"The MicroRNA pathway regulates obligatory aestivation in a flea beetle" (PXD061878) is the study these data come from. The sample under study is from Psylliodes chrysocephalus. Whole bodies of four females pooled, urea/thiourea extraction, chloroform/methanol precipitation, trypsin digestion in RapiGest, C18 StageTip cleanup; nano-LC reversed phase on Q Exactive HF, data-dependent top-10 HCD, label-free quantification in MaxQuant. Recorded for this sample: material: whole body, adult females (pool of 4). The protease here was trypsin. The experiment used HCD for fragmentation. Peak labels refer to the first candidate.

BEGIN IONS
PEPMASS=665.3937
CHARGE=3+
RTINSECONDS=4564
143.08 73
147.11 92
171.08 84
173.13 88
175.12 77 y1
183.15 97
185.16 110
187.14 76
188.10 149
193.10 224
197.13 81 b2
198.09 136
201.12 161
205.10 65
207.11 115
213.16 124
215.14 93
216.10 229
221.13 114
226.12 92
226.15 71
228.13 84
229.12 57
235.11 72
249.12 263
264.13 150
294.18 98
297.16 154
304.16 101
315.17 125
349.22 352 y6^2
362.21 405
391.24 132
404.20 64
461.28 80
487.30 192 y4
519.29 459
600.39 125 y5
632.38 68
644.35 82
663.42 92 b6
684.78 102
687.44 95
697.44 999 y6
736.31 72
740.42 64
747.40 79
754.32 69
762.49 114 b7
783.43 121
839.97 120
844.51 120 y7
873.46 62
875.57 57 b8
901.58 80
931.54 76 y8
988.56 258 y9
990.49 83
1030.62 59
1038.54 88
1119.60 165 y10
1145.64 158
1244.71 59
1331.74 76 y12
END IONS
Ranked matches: {"VPKPLQVLMGSFPIAQLR": "near certain, 99%"}
Elemental formula: C93H156N24O22S | Calculated mass: 1993.1547 Da | Cleavages seen: 11 of 17 | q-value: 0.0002 | Protein match: Guanine nucleotide-binding protein-like 1 (PSYICH_LOCUS3192, A0A9P0CLZ7) | Location: 397-414 | Order taken from the database: V1-P2, K3-Q6, A15-L17